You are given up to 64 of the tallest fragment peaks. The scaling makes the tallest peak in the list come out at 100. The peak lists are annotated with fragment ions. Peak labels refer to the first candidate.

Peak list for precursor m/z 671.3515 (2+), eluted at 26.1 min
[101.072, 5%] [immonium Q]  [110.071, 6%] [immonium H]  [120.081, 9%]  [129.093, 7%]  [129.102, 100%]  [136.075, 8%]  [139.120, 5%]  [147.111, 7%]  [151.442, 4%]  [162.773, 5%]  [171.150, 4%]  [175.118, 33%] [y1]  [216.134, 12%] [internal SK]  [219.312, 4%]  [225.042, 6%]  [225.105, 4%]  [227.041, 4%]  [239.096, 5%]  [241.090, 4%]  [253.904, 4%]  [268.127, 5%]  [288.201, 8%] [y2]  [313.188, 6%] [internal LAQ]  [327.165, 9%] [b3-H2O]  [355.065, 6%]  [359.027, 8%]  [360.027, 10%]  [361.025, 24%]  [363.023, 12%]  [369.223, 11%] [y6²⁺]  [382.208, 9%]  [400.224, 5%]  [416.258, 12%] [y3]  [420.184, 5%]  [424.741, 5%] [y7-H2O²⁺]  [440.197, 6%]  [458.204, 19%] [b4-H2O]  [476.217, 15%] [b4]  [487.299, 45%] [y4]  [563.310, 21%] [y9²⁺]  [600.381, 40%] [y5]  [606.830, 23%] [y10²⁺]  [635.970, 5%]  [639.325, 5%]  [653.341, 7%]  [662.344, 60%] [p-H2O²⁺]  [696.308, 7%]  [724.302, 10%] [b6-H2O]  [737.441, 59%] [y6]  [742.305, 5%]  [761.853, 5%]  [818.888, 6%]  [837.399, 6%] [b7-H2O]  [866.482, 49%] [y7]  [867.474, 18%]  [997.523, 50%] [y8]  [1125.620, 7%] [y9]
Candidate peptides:
#1 ESKMEHLAQLR	confident
PTMs: none; Chemical formula: C56H96N18O18S; Calculated mass: 1340.6871 Da; Intensity explained: 61%; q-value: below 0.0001; Neutral mass: 1340.688 Da

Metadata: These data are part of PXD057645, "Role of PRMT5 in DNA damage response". Sample: Homo sapiens. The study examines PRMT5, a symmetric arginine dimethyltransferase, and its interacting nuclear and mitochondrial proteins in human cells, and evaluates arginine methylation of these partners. The proteins were cleaved with trypsin. Recorded with HCD fragmentation (instrument: Orbitrap Exploris 240).